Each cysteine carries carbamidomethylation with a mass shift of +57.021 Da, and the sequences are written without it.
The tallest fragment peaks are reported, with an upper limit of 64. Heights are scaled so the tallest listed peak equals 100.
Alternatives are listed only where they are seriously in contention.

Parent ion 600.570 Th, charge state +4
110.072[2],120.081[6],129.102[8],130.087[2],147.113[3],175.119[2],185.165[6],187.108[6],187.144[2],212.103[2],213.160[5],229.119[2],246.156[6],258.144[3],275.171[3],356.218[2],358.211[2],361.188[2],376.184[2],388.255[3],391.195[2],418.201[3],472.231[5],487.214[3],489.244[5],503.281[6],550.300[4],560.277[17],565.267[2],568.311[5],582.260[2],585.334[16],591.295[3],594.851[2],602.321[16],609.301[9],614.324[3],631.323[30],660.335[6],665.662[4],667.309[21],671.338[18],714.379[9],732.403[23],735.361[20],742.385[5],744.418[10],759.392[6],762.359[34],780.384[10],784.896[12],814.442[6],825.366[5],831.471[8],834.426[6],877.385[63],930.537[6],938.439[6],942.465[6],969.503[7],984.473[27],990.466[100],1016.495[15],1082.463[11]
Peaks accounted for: 147.113 is y1; 275.171 is y2; 388.255 is y3; 503.281 is y4; 744.418 is y6; 735.361 is y12++; 784.896 is y13++; 834.426 is y14++; 358.211 is b4; 585.334 is b6; 732.403 is b7; 831.471 is b8; 930.537 is b9; 671.338 is b18+++; 129.102 is y1-H2O; 130.087 is y1-NH3; 258.144 is y2-NH3; 568.311 is b6-NH3; 814.442 is b8-NH3; 361.188 is int NFV; 110.072 is imm(H); 120.081 is imm(F)
Top candidate: KGTAINFVVKEDESHLQDIQK (0.99)
PTMs: none
Chemical formula: C105H171N29O35
Intensity explained: 26%
Bond coverage: 10 of 20
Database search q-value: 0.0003
Protein match: RNA helicase (PPAR00522_LOCUS20516, A0A7S0VIB7)
Neutral mass: 2398.251 Da
Order taken from the database: K1-A4, I5-N6, K10-H15, L16-Q17

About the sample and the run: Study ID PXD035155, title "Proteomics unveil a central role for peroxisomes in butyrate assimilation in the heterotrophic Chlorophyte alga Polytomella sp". The sample under study is from Polytomella sp. SAG 198.80. Sample details: strain: SAG 198.80; material: cells; medium: HBP medium with butyrate (1 gC/L); time: exponential growth phase. The digest was prepared with trypsin. Recorded on Q Exactive HF.